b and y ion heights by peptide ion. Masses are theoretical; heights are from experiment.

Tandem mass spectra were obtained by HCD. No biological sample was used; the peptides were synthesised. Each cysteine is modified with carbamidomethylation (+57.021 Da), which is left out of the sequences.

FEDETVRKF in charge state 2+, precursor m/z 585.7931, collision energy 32
166.086/5 <y1>
277.118/33 <b2>
294.181/6 <y2>
325.703/2 <y5^2+>
392.145/14 <b3>
447.738/14 <y7^2+>
450.282/9 <y3>
503.254/14 <b8^2+>
512.259/24 <y8^2+>
521.188/2 <b4>
549.351/10 <y4>
622.235/2 <b5>
650.398/25 <y5>
779.441/27 <y6>
894.468/100 <y7>
1005.500/10 <b8>
1023.511/29 <y8>

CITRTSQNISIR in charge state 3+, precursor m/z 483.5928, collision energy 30
175.119/25 <y1>
274.122/6 <b2>
288.203/2 <y2>
375.235/40 <y3>
481.230/3 <b8^2+>
488.319/15 <y4>
537.804/5 <y9^2+>
588.328/100 <y10^2+>
602.362/20 <y5>
644.870/16 <y11^2+>
719.350/3 <b6>
847.409/7 <b7>
961.452/7 <b8>

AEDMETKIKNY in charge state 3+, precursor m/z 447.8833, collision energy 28
182.081/25 <y1>
201.087/36 <b2>
296.124/16 <y2>
316.114/6 <b3>
383.727/12 <y6^2+>
424.219/15 <y3>
448.248/17 <y7^2+>
513.768/20 <y8^2+>
537.303/15 <y4>
571.282/100 <y9^2+>
635.803/50 <y10^2+>
665.398/9 <y5>
766.446/23 <y6>
895.488/23 <y7>
1026.529/5 <y8>

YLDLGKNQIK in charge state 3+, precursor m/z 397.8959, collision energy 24
147.113/10 <y1>
260.197/3 <y2>
277.155/10 <b2>
315.700/1 <y5^2+>
344.211/15 <y6^2+>
388.255/1 <y3>
392.182/4 <b3>
400.753/49 <y7^2+>
458.267/100 <y8^2+>
502.298/12 <y4>
514.809/97 <y9^2+>
630.393/4 <y5>
687.415/29 <y6>
800.499/7 <y7>
915.526/4 <y8>

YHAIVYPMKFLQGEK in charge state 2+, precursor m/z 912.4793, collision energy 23
301.130/80 <b2>
372.167/81 <b3>
485.251/65 <b4>
584.319/83 <b5>
747.382/74 <b6>
762.418/45 <y13^2+>
1077.576/100 <y9>
1240.639/56 <y10>
1339.708/66 <y11>
1523.829/35 <y13>

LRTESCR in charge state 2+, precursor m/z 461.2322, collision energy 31
175.119/82 <y1>
270.192/17 <b2>
404.690/18 <y6^2+>
422.182/33 <y3>
500.283/31 <b4>
551.224/15 <y4>
587.315/24 <b5>
652.272/100 <y5>
747.345/24 <b6>

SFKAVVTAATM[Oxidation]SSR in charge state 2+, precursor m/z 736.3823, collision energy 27
175.119/4 <y1>
235.108/7 <b2>
262.151/2 <y2>
349.183/4 <y3>
363.203/15 <b3>
434.240/65 <b4>
496.218/4 <y4>
533.308/60 <b5>
597.266/13 <y5>
619.332/56 <y12^2+>
632.377/34 <b6>
668.303/29 <y6>
692.866/3 <y13^2+>
733.424/11 <b7>
739.340/31 <y7>
804.461/8 <b8>
840.388/81 <y8>
939.456/100 <y9>
976.546/2 <b10>
1038.525/56 <y10>
1109.562/61 <y11>
1237.657/4 <y12>

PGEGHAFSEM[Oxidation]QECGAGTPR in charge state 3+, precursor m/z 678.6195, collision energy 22
272.172/23 <y2>
284.124/2 <b3>
341.146/2 <b4>
348.659/3 <b7^2+>
359.669/18 <y7^2+>
373.219/3 <y3>
424.190/3 <y8^2+>
430.241/31 <y4>
456.696/6 <b9^2+>
478.204/7 <b5>
488.219/7 <y9^2+>
501.278/9 <y5>
530.214/28 <b10^2+>
549.242/14 <b6>
558.299/46 <y6>
561.737/18 <y10^2+>
594.243/42 <b11^2+>
626.258/3 <y11^2+>
658.764/100 <b12^2+>
669.774/19 <y12^2+>
696.310/20 <b7>
718.330/75 <y7>
738.780/46 <b13^2+>
743.308/14 <y13^2+>
767.290/18 <b14^2+>
778.827/6 <y14^2+>
783.342/2 <b8>
802.809/30 <b15^2+>
831.320/8 <b16^2+>
847.357/35 <y15^2+>
847.373/35 <y8>
881.843/23 <b17^2+>
912.385/12 <b9>
968.899/3 <y18^2+>
975.431/13 <y9>
1059.420/12 <b10>
1187.479/7 <b11>
1316.521/8 <b12>

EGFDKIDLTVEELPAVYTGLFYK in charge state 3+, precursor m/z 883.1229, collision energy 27
147.113/2 <y1>
187.071/1 <b2>
310.176/4 <y2>
449.167/1 <b4>
457.245/4 <y3>
510.256/3 <b9^2+>
559.790/4 <b10^2+>
570.329/2 <y4>
577.262/2 <b5>
579.813/55 <y10^2+>
624.311/21 <b11^2+>
627.350/6 <y5>
636.355/6 <y11^2+>
688.833/25 <b12^2+>
690.346/5 <b6>
728.398/8 <y6>
745.375/3 <b13^2+>
805.373/3 <b7>
829.420/1 <b15^2+>
891.461/19 <y7>
918.457/9 <b8>
990.529/13 <y8>
1019.504/11 <b9>
1061.567/9 <y9>
1118.573/9 <b10>
1158.619/100 <y10>
1247.615/5 <b11>
1271.703/4 <y11>
1376.658/13 <b12>
1400.746/2 <y12>
1489.742/9 <b13>
1529.789/2 <y13>

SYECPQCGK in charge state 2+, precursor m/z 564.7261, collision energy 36
147.113/14 <y1>
204.134/11 <y2>
251.103/48 <b2>
295.142/15 <y5^2+>
364.165/62 <y3>
380.145/8 <b3>
492.223/7 <y4>
589.276/100 <y5>
749.307/28 <y6>
878.349/30 <y7>

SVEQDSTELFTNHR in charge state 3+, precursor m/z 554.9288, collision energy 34
175.119/26 <y1>
187.108/47 <b2>
213.614/1 <y3^2+>
264.138/3 <y4^2+>
312.178/19 <y2>
316.150/6 <b3>
337.672/10 <y5^2+>
394.214/8 <y6^2+>
426.221/24 <y3>
444.209/2 <b4>
458.735/5 <y7^2+>
509.259/11 <y8^2+>
527.268/71 <y4>
552.775/14 <y9^2+>
559.236/2 <b5>
610.289/15 <y10^2+>
674.337/100 <y5>
738.839/12 <y12^2+>
787.421/56 <y6>
916.464/33 <y7>
1017.511/18 <y8>
1104.543/18 <y9>
1219.570/22 <y10>